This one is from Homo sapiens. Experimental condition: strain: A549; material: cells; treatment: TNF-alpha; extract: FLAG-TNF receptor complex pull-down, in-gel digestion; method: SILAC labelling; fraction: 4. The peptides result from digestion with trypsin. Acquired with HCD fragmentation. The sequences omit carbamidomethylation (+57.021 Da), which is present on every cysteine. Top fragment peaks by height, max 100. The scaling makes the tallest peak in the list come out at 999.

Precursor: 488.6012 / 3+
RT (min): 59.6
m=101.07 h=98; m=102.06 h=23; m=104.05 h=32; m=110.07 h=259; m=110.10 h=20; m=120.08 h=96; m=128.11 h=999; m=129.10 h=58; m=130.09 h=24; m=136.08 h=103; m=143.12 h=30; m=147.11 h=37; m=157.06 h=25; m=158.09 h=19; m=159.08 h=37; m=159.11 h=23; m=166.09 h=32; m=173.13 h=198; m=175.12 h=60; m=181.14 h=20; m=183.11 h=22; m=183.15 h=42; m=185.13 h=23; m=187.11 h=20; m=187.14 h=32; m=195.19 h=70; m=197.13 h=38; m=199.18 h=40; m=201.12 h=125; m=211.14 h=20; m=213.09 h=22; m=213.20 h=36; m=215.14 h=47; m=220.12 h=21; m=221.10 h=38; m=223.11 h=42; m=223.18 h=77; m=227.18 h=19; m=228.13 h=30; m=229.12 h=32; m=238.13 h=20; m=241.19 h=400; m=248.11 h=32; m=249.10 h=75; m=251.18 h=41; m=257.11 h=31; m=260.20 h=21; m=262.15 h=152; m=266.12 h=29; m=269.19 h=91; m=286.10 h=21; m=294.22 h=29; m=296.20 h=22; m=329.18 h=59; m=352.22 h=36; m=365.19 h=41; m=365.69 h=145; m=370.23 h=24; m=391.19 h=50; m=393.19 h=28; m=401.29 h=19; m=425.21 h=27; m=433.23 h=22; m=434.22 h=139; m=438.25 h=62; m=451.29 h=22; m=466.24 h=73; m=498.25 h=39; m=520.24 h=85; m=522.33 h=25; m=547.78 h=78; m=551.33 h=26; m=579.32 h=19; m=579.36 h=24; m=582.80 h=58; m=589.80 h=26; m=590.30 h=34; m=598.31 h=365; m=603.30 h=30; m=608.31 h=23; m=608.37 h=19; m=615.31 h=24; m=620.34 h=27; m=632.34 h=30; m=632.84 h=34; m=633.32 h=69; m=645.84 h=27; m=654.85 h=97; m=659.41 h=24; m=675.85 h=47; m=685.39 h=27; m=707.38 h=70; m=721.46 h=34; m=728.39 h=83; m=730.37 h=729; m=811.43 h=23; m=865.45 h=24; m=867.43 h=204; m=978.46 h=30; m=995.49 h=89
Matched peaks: 175.12 is y1; 262.15 is y2; 391.19 is y3; 520.24 is y4; 633.32 is y5; 730.37 is y6; 365.69 is y6²⁺; 867.43 is y7; 434.22 is y7²⁺; 995.49 is y8; 498.25 is y8²⁺; 547.78 is y9²⁺; 598.31 is y10²⁺; 654.85 is y11²⁺; 269.19 is b2; 370.23 is b3; 158.09 is y1-NH3; 615.31 is y5-H2O; 425.21 is y7-H2O²⁺; 978.46 is y8-NH3; 589.80 is y10-NH3²⁺; 645.84 is y11-H2O²⁺; 251.18 is b2-H2O; 352.22 is b3-H2O; 451.29 is b4-H2O; 128.11 is a1; 241.19 is a2; 173.13 is internal TV-CO; 183.11 is internal TV-H2O; 183.15 is internal PL-CO; 187.14 is internal LT-CO; 197.13 is internal LT-H2O; 201.12 is internal TV; 211.14 is internal PL; 215.14 is internal LT; 228.13 is internal VQ; 238.13 is internal QH-CO; 266.12 is internal QH; 329.18 is internal TVQ; 365.19 is internal VQH; 466.24 is internal TVQH; 101.07 is imm(Q); 102.06 is imm(E); 110.07 is imm(H); 590.30 is y10-NH3²⁺ M+1
Call: [+42.0106]-LLTVQHPLEESR (high, 99%)
PTMs: acetylation on the N-terminus; Formula: C64H106N18O21; Calculated mass: 1462.7780 Da; Error: +2.6 ppm; Protein match: SCY1-like protein 2 (SCYL2, Q6P3W7); Species: Homo sapiens; Residues whose order the peaks leave open: none